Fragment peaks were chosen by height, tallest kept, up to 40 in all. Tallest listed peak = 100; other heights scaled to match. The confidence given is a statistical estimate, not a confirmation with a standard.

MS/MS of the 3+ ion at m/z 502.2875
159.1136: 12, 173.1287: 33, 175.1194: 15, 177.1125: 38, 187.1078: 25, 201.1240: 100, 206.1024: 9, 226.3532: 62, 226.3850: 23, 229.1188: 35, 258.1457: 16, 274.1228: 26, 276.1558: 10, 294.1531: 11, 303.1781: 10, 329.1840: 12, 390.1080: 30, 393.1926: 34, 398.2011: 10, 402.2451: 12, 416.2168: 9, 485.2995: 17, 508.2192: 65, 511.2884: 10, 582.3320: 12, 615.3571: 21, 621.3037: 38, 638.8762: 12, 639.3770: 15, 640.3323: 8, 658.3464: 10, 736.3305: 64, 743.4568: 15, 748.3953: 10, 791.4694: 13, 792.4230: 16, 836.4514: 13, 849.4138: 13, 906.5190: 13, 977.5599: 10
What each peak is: 175.1194 -> y1+, 201.1240 -> a2+, 229.1188 -> b2+, 258.1457 -> internal SVA, 303.1781 -> y3+, 402.2451 -> y4+, 582.3320 -> y11++, 615.3571 -> y6+, 638.8762 -> y12++, 639.3770 -> y12++ M+1, 743.4568 -> y7+, 906.5190 -> y8+, 977.5599 -> y9+
Candidate: N(deam)LLSVAYKNVVGAR - 0.95
Modified residues: deamidation on N1; Theoretical neutral mass: 1503.8409 Da; Precursor error: -0.2 ppm; Bonds covered: 9 of 13; Residues whose order the peaks leave open: N1-L2, S4-V5, N9-V10, G12-A13

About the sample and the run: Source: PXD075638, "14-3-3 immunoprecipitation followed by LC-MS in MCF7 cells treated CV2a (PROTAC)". The biological material was derived from Homo sapiens. Experimental condition: strain: MCF7; material: cells; extract: pan-14-3-3 immunoprecipitation. Protein cleavage by trypsin. Spectra were recorded on Orbitrap Exploris 480 using HCD fragmentation.